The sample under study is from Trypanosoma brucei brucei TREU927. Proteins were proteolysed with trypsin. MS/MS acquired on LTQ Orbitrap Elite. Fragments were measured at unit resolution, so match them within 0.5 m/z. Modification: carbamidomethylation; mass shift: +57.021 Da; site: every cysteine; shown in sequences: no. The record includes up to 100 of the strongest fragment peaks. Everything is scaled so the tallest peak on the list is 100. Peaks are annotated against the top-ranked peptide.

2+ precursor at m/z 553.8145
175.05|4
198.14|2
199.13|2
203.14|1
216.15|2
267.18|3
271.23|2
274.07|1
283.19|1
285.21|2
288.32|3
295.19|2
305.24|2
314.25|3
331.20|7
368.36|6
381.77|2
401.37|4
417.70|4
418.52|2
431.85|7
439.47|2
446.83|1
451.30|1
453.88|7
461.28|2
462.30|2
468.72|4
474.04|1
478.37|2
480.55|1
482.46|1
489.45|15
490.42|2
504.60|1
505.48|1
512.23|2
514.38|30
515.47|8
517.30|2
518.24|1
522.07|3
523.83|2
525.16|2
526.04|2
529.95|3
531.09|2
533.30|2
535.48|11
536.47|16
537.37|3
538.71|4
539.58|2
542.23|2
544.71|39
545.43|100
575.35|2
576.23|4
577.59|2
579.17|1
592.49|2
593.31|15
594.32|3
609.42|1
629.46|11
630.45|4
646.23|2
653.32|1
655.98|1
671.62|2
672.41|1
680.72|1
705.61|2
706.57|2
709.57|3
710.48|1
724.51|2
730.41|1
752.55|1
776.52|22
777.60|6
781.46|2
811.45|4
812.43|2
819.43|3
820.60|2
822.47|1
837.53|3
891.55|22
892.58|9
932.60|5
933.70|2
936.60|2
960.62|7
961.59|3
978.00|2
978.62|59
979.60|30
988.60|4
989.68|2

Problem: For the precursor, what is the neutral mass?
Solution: Using (m/z − 1.00728) × 2, the mass is 1105.614 Da.

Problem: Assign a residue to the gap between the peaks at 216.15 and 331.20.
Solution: The distance between the peaks is 115.05, which fits the residue mass of aspartate (D), 115.03.

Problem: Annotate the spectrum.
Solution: 175.05 = y(1) +R, 288.32 = y(2) +L, 401.37 = y(3) +L, 514.38 = y(4) +L, 629.46 = y(5) +D, 776.52 = y(6) +F, 891.55 = y(7) +D, 978.62 = y(8) +S, 216.15 = b(2) +KS, 331.20 = b(3) +D, 478.37 = b(4) +F, 593.31 = b(5) +D, 819.43 = b(7) +LL, 932.60 = b(8) +L, 271.23 = y(2)-NH3, 960.62 = y(8)-H2O, 199.13 = b(2)-NH3, 314.25 = b(3)-NH3, 461.28 = b(4)-NH3, 576.23 = b(5)-NH3, 544.71 = precursor-H2O 2+, 515.47 = y(4) M+1, 594.32 = b(5) M+1, 630.45 = y(5) M+1, 777.60 = y(6) M+1, 820.60 = b(7) M+1, 892.58 = y(7) M+1, 933.70 = b(8) M+1, 979.60 = y(8) M+1

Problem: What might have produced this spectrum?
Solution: KSDFDLLLR (prob. 99%)

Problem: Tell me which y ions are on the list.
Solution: y1, y2, y3, y4, y5, y6, y7 and y8.

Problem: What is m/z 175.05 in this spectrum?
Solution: The peak at m/z 175.05 belongs to y(1), i.e. the last residue (R), charge 1+.

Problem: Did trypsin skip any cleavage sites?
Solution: The sequence shows 1: after K1.

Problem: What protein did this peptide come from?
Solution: AMP-dependent synthetase/ligase domain-containing protein (Tb06.4M18.120, Q584V5), residues 368 to 376.